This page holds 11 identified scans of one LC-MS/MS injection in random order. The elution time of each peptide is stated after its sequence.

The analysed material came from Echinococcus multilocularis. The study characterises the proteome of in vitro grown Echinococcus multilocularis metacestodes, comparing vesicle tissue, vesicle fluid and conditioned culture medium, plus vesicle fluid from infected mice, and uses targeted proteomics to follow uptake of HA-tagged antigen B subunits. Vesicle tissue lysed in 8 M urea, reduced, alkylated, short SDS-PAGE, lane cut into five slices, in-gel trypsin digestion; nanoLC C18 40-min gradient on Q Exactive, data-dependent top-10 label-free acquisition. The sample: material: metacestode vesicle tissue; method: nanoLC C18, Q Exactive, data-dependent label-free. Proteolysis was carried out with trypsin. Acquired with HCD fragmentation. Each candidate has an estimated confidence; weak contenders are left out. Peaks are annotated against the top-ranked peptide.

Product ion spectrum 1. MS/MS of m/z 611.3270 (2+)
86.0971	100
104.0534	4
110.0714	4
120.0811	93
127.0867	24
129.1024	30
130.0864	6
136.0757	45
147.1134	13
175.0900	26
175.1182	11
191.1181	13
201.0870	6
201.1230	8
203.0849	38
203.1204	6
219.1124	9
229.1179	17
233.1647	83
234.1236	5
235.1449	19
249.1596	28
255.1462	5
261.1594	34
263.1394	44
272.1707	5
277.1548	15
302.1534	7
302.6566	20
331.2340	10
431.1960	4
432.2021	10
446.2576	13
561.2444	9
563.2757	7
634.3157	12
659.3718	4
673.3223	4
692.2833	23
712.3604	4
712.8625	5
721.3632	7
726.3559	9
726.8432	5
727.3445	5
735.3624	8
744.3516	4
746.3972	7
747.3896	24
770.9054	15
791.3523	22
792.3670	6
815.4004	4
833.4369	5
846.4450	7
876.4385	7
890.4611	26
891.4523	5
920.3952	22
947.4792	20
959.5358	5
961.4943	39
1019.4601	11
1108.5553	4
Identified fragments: {"y1 +K": 147.11, "y3 +LA": 331.23, "y4 +D": 446.26, "y6 +NV": 659.37, "y7 +S": 746.40, "y8 +S": 833.44, "y9 +G": 890.46, "y10 +A": 961.49, "y11 +F": 1108.56, "b2 +IF": 261.16, "b6": 563.28, "y1-H2O": 129.10, "y1-NH3": 130.09, "y2-NH3": 201.12, "a2": 233.16, "FA-CO internal": 191.12, "FA internal": 219.11, "DL internal": 229.12, "L/I immonium": 86.10, "F immonium": 120.08}
Sequence: IFAGSSNVDLAK
Certainty: secure
Other contenders: n/a
Likely interfering peptide: AMVEVMEC[Carbamidomethyl]PR, charge 2, m/z 611.28; its peaks: y1 175.12, b2 203.08, y2 272.17, b3 302.15, b4 431.20, y3 432.20, y4 561.24, y5 692.28, y6 791.35, y7 920.40, y8 1019.46
RT (min): 25.1

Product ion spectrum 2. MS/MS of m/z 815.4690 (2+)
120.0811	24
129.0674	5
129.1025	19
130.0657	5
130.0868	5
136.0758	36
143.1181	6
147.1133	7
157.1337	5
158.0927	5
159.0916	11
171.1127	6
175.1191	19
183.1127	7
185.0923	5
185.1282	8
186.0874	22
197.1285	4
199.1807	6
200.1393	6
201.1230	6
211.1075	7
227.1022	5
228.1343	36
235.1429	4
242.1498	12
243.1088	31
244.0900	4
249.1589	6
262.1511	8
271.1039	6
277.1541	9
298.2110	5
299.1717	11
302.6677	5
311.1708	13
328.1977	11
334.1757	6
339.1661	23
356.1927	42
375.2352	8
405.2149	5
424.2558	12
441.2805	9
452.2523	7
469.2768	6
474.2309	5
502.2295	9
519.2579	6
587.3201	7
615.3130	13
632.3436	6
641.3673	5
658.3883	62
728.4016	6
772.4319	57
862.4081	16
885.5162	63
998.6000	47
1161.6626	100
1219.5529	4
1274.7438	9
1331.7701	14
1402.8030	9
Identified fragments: {"y1 +R": 175.12, "y2 +S": 262.15, "y3 +I": 375.24, "y6 +PSV": 658.39, "y7 +N": 772.43, "y8 +L": 885.52, "y9 +L": 998.60, "y10 +Y": 1161.66, "y11 +I": 1274.74, "y12 +G": 1331.77, "y13 +A": 1402.80, "b2 +IN": 228.13, "b3 +A": 299.17, "b4 +G": 356.19, "b5 +I": 469.28, "b6 +Y": 632.34, "y1-NH3": 158.09, "y6-NH3": 641.37, "b2-NH3": 211.11, "b4-NH3": 339.17, "b5-NH3": 452.25, "b6-NH3": 615.31, "b7-NH3": 728.40, "a2": 200.14, "a4": 328.20, "a5": 441.28, "AG internal": 129.07, "GI-CO internal": 143.12, "GI internal": 171.11, "IS-H2O internal": 183.11, "PS internal": 185.09, "NA internal": 186.09, "IS internal": 201.12, "AGI internal": 242.15, "NAG internal": 243.11, "IY-CO internal": 249.16, "IY internal": 277.15, "GIY internal": 334.18, "AGIY internal": 405.21, "Y immonium": 136.08}
Sequence: INAGIYLLNPSVISR
Certainty: secure
Other contenders: n/a
RT (min): 41.0

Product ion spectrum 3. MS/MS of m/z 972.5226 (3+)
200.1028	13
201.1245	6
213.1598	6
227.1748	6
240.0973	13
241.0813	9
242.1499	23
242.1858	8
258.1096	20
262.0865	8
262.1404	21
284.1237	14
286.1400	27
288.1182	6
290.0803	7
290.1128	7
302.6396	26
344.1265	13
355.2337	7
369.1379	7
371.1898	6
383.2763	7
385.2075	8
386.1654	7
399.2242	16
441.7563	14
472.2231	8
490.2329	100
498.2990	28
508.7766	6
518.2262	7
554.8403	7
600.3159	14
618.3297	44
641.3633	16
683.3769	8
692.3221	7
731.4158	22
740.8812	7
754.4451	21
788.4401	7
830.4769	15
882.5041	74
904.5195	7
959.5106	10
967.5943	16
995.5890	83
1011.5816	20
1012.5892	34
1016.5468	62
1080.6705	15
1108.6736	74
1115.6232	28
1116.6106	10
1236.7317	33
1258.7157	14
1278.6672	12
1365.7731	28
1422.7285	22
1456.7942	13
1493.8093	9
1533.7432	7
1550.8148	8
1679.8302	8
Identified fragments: {"y2 +DK": 262.14, "y4 +PM": 490.23, "y5 +K": 618.33, "y6 +I": 731.42, "y7 +V": 830.48, "y9 +GE": 1016.55, "y9 2+": 508.78, "y10 +V": 1115.62, "y11 +Y": 1278.67, "y13 +GS": 1422.73, "y15 +EQ": 1679.83, "b2 +LL": 227.17, "b3 +R": 383.28, "b5 +EE": 641.36, "b6 +L": 754.45, "b7 +Q": 882.50, "b7 2+": 441.76, "b8 +L": 995.59, "b8 2+": 498.30, "b9 +L": 1108.67, "b9 2+": 554.84, "b10 +Q": 1236.73, "b11 +E": 1365.77, "y4-H2O": 472.22, "y5-H2O": 600.32, "a8": 967.59, "VI internal": 213.16, "QE-H2O internal": 240.10, "LQ internal": 242.15, "IK internal": 242.19, "QE internal": 258.11, "VGE internal": 286.14, "PMD internal": 344.13, "LQL internal": 355.23, "ELQ internal": 371.19, "VGEV internal": 385.21, "QEQ internal": 386.17, "GEVI internal": 399.22}
Sequence: LLREELQLLQEQGSYVGEVIKPMDK
Certainty: secure
Other contenders: n/a
RT (min): 42.8

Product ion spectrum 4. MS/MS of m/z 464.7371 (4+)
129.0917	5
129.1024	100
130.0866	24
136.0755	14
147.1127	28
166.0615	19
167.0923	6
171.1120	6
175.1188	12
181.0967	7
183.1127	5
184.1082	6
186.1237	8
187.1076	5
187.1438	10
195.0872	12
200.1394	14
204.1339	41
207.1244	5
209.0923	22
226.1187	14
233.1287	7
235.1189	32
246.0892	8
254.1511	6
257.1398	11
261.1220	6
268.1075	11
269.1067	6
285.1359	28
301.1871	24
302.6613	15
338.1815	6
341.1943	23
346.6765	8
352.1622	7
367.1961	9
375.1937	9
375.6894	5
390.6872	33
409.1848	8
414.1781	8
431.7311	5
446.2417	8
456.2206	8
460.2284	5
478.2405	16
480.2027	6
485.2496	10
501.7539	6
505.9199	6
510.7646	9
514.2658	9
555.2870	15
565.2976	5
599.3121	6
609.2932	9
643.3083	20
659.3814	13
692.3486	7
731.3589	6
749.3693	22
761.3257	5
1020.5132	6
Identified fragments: {"y1 +K": 147.11, "y2 +G": 204.13, "y3 +H": 341.19, "y4 +D": 456.22, "y5 +V": 555.29, "y6 +H": 692.35, "y6 2+": 346.68, "y7 +G": 749.37, "y7 2+": 375.19, "y8 2+ +I": 431.73, "y10 +GT": 1020.51, "y10 2+": 510.76, "y13 3+ +MNI": 460.23, "b4": 478.24, "b14 3+": 505.92, "y1-H2O": 129.10, "y1-NH3": 130.09, "y2-H2O": 186.12, "y2-NH3": 187.11, "y7-H2O": 731.36, "y10-H2O 2+": 501.75, "b2-H2O": 226.12, "HVD internal": 352.16, "GHVD internal": 409.18, "PHMN internal": 480.20}
Sequence: DKPHMNIGTIGHVDHGK
Certainty: secure
Other contenders: n/a
RT (min): 18.8

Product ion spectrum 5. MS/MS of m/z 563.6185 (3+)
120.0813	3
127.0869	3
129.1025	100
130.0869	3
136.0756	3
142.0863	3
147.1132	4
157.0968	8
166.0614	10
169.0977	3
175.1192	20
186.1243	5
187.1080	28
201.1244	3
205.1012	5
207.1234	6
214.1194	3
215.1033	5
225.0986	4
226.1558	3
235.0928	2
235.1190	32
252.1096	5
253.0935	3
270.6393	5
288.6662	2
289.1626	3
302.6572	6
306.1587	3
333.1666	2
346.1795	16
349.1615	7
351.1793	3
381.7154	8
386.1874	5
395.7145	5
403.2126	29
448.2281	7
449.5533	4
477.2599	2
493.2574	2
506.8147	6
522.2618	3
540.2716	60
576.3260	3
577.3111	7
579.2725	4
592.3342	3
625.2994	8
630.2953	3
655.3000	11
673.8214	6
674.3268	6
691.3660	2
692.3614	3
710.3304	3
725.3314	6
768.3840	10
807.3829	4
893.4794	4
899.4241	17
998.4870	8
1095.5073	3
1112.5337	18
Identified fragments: {"y1 +R": 175.12, "y2 +M": 306.16, "y3 +P": 403.21, "y4 +H": 540.27, "y4 2+": 270.64, "y5 +D": 655.30, "y6 +I": 768.38, "y7 +M": 899.42, "y8 +V": 998.49, "y9 +N": 1112.53, "y10 2+ +H": 625.30, "y11 2+ +P": 673.82, "y11 3+": 449.55, "b2 +DV": 215.10, "b5 +KPH": 577.31, "b5 2+": 289.16, "b6 2+ +N": 346.18, "b7 2+ +V": 395.71, "y3-NH3": 386.19, "y4-H2O": 522.26, "y9-NH3": 1095.51, "b6-NH3": 674.33, "a2": 187.11, "NV-CO internal": 186.12, "PH-CO internal": 207.12, "NV internal": 214.12, "DH-CO internal": 225.10, "KP internal": 226.16, "PH internal": 235.12, "HN internal": 252.11, "DH internal": 253.09, "PHN internal": 349.16, "HNV internal": 351.18, "PHNV internal": 448.23, "KPHN internal": 477.26, "PHNVM internal": 579.27}
Sequence: DVKPHNVMIDHPMR
Certainty: secure
Other contenders: n/a
RT (min): 19.5

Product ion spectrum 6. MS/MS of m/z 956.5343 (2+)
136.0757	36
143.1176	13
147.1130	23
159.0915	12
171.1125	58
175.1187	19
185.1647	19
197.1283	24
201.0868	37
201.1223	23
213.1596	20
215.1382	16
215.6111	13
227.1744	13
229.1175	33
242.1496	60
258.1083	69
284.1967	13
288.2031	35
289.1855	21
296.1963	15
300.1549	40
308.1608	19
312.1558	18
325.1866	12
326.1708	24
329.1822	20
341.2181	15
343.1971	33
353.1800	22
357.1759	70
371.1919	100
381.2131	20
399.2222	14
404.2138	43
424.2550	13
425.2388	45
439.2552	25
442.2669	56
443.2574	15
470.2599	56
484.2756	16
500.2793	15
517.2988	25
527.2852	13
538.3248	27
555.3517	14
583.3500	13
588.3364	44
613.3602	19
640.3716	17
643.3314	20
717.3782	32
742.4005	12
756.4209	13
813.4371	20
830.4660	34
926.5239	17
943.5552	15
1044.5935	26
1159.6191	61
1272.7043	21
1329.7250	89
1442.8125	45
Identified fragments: {"y1 +K": 147.11, "y3 +AA": 289.19, "y4 +D": 404.21, "y5 +I": 517.30, "y6 +A": 588.34, "y7 +E": 717.38, "y8 +L": 830.47, "y9 +L": 943.56, "y10 +T": 1044.59, "y11 +D": 1159.62, "y12 +I": 1272.70, "y13 +G": 1329.73, "y14 +L": 1442.81, "b2 +LG": 171.11, "b3 +A": 242.15, "b4 +E": 371.19, "b5 +V": 470.26, "b6 +L": 583.35, "b7 +G": 640.37, "y2-NH3": 201.12, "y8-NH3": 813.44, "y9-NH3": 926.52, "b4-H2O": 353.18, "a2": 143.12, "a4": 343.20, "a5": 442.27, "a6": 555.35, "VL-CO internal": 185.16, "TL-H2O internal": 197.13, "AE internal": 201.09, "VL internal": 213.16, "TL internal": 215.14, "LL internal": 227.17, "EV internal": 229.12, "GAE internal": 258.11, "LGI internal": 284.20, "AEV internal": 300.15, "GAEV internal": 357.18, "EVLG internal": 399.22}
Sequence: LGAEVLGIDTLLEAIDAAK
Certainty: secure
Other contenders: n/a
RT (min): 51.7

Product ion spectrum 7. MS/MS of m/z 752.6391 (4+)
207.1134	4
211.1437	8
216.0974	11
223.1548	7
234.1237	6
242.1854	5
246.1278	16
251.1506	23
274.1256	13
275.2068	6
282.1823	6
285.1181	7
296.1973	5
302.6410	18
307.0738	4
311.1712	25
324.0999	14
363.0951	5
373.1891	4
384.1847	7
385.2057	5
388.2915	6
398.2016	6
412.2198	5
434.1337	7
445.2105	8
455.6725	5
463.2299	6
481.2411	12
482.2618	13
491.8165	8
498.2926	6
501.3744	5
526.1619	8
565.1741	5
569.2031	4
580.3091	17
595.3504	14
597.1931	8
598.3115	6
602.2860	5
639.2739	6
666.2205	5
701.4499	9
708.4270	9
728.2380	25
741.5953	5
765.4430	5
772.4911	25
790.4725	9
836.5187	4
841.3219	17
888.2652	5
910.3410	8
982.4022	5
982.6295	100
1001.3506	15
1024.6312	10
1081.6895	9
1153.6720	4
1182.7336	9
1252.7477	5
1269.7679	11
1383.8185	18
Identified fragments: {"y2 +KK": 275.21, "y3 +L": 388.29, "y4 +I": 501.37, "y6 +AE": 701.45, "y7 +A": 772.49, "y9 +PI": 982.63, "y9 2+": 491.82, "y10 +V": 1081.69, "y11 +T": 1182.73, "y12 +S": 1269.77, "y13 +N": 1383.82, "y15 2+ +PV": 790.47, "b2 +YC[Carbamidomethyl]": 324.10, "b4 +SD": 526.16, "b5 +A": 597.19, "b6 +M": 728.24, "b7 +I": 841.32, "b8 +C[Carbamidomethyl]": 1001.35, "y12-NH3": 1252.75, "a5": 569.20, "PI internal": 211.14, "TN internal": 216.10, "LK internal": 242.19, "PIA internal": 282.18, "NPV internal": 311.17, "C[Carbamidomethyl]SD internal": 363.10, "C[Carbamidomethyl]IV internal": 373.19, "STVP internal": 385.21, "PVNS internal": 398.20, "VTNP internal": 412.22, "C[Carbamidomethyl]SDA internal": 434.13, "PIAAE internal": 482.26}
Sequence: YC[Carbamidomethyl]SDAMIC[Carbamidomethyl]IVTNPVNSTVPIAAEILKK
Certainty: secure
Other contenders: n/a
RT (min): 47.4

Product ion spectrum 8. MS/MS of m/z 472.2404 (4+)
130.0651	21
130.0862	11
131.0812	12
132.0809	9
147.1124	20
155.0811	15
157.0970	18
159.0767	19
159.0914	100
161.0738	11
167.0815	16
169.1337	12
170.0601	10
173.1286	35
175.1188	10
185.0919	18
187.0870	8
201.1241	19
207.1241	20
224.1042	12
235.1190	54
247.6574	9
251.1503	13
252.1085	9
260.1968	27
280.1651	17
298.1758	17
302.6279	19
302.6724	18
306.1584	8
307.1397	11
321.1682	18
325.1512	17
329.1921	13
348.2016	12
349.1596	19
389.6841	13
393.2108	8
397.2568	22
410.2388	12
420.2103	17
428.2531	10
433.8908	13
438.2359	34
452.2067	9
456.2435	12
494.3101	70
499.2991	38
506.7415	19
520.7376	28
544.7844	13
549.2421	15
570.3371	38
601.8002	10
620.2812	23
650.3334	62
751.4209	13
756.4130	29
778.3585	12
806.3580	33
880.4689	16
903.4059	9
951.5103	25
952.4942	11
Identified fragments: {"y1 +K": 147.11, "y2 +I": 260.20, "y3 +H": 397.26, "y4 +P": 494.31, "y4 2+": 247.66, "y6 +AW": 751.42, "y6 3+": 251.15, "y7 +E": 880.47, "y8 +A": 951.51, "y9 2+ +H": 544.78, "y11 2+ +GG": 601.80, "y12 2+ +P": 650.33, "y12 3+": 433.89, "b2 +TG": 159.08, "b5 +PSL": 456.24, "y1-NH3": 130.09, "b4-H2O": 325.15, "b5-H2O": 438.24, "a2": 131.08, "a5": 428.25, "GP internal": 155.08, "PS-CO internal": 157.10, "PS-H2O internal": 167.08, "SL-CO internal": 173.13, "PS internal": 185.09, "SL internal": 201.12, "PH-CO internal": 207.12, "PH internal": 235.12, "GGH internal": 252.11, "PSL-H2O internal": 280.17, "PSL internal": 298.18, "PHI internal": 348.20, "PGGH internal": 349.16, "PGGHAE internal": 549.24, "W immonium": 159.09}
Sequence: TGPSLMPGGHAEAWPHIK
Certainty: secure
Other contenders: n/a
RT (min): 29.5

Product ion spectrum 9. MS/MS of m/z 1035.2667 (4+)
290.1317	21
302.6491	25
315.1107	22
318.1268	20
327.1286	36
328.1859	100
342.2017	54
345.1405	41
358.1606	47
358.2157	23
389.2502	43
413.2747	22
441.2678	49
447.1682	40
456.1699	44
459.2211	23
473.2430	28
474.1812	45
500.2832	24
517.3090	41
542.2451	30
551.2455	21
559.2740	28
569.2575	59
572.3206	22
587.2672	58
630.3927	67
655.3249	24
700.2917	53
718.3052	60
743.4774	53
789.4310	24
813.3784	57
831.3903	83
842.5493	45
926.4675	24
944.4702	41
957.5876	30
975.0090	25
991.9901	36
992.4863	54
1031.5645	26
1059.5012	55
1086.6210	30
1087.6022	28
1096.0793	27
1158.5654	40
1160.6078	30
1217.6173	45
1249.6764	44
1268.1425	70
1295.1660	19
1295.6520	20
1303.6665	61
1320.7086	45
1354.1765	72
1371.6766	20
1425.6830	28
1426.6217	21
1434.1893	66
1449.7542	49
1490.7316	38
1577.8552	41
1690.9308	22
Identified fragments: {"y3 +NKK": 389.25, "y4 +Q": 517.31, "y5 +L": 630.39, "y6 +L": 743.48, "y7 +V": 842.55, "y9 +ED": 1086.62, "y10 +Y": 1249.68, "y11 +A": 1320.71, "y12 +E": 1449.75, "y13 +K": 1577.86, "y13 2+": 789.43, "y14 +I": 1690.93, "y16 2+ +EE": 975.01, "y17 2+ +I": 1031.56, "y18 2+ +E": 1096.08, "y19 2+ +E": 1160.61, "y20 2+ +N": 1217.62, "y21 2+ +T": 1268.14, "y22 2+ +A": 1303.67, "y23 2+ +T": 1354.18, "y24 2+ +C[Carbamidomethyl]": 1434.19, "y25 2+ +L": 1490.73, "b4": 345.14, "b5 +E": 474.18, "b6 +L": 587.27, "b7 +M": 718.31, "b8 +L": 831.39, "b9 +I": 944.47, "b10 +D": 1059.50, "b11 +V": 1158.57, "y4-NH3": 500.28, "y22-NH3 2+": 1295.17, "y24-NH3 2+": 1425.68, "b4-H2O": 327.13, "b5-H2O": 456.17, "b6-H2O": 569.26, "b7-H2O": 700.29, "b8-H2O": 813.38, "b9-H2O": 926.47, "a6": 559.27, "IDV internal": 328.19, "LID internal": 342.20, "DEL internal": 358.16, "LML internal": 358.22, "LIDV internal": 441.27, "MLID internal": 473.24}
Sequence: AGTDELMLIDVLC[Carbamidomethyl]TATNEEIEEIKEAYEDVLLQNKK
Certainty: secure
Other contenders: n/a
RT (min): 52.2

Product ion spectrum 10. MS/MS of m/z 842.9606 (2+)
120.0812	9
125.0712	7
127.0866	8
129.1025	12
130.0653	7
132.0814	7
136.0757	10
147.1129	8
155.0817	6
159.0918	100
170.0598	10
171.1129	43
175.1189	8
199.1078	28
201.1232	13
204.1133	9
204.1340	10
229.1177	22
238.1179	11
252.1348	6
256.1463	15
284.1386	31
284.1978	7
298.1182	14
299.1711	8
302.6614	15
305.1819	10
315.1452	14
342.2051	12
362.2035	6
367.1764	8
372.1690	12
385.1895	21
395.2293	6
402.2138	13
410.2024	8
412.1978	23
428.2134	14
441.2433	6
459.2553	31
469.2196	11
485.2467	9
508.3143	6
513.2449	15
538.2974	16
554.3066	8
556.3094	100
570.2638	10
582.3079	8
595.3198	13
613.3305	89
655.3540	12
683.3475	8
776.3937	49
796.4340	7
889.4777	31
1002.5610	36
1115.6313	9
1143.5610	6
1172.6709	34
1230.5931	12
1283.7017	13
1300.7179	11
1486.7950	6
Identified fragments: {"y1 +K": 147.11, "y2 +G": 204.13, "y3 +T": 305.18, "y4 +G": 362.20, "y5 +P": 459.26, "y6 +P": 556.31, "y7 +G": 613.33, "y8 +Y": 776.39, "y9 +L": 889.48, "y10 +L": 1002.56, "y12 +GI": 1172.67, "y13 +Q": 1300.72, "y14 +W": 1486.80, "b2 +TP": 199.11, "b3 +W": 385.19, "b4 +Q": 513.24, "b5 +G": 570.26, "b6 +I": 683.35, "b7 +L": 796.43, "y1-H2O": 129.10, "y5-H2O": 441.24, "y6-H2O": 538.30, "y7-H2O": 595.32, "y13-NH3": 1283.70, "b3-H2O": 367.18, "a2": 171.11, "a4": 485.25, "a6": 655.35, "GP-CO internal": 127.09, "GP internal": 155.08, "GPP internal": 252.13, "PW-CO internal": 256.15, "PW internal": 284.14, "GIL internal": 284.20, "QGI internal": 299.17, "WQ internal": 315.15, "WQG internal": 372.17, "PPGTG internal": 410.20, "PWQ internal": 412.20, "PWQG internal": 469.22, "Y immonium": 136.08, "W immonium": 159.09}
Sequence: TPWQGILLYGPPGTGK
Certainty: secure
Other contenders: n/a
RT (min): 40.8

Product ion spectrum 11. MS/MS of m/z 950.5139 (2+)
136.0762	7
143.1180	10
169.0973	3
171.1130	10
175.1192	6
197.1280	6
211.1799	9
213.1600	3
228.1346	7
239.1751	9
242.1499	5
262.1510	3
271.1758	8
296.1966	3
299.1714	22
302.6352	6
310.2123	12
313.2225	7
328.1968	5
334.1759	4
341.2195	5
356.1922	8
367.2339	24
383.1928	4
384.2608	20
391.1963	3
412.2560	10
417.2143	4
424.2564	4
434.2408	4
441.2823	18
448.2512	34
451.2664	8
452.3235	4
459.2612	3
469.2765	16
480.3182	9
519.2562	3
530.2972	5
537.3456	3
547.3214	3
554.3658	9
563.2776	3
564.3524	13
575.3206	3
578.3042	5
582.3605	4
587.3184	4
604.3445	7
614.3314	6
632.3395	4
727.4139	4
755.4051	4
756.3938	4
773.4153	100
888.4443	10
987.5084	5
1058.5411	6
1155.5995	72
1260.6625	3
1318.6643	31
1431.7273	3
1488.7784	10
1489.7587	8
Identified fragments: {"y1 +R": 175.12, "y2 +S": 262.15, "y4 +SV": 448.25, "y5 +D": 563.28, "y7 +PL": 773.42, "y8 +D": 888.44, "y9 +V": 987.51, "y10 +A": 1058.54, "y11 +P": 1155.60, "y11 2+": 578.30, "y12 +Y": 1318.66, "y14 +GI": 1488.78, "b2 +GI": 171.11, "b3 +A": 242.15, "b4 +G": 299.17, "b5 +L": 412.26, "b6 +G": 469.28, "b7 +I": 582.36, "y7-H2O": 755.41, "y7-NH3": 756.39, "b6-H2O": 451.27, "b7-H2O": 564.35, "b8-H2O": 727.41, "a2": 143.12, "a4": 271.18, "a5": 384.26, "a6": 441.28, "a7": 554.37, "PA internal": 169.10, "GLG internal": 228.13, "GIY internal": 334.18, "GLGI internal": 341.22, "PAVD internal": 383.19, "Y immonium": 136.08}
Sequence: GIAGLGIYPAVDPLDSVSR
Certainty: secure
Other contenders: n/a
RT (min): 42.9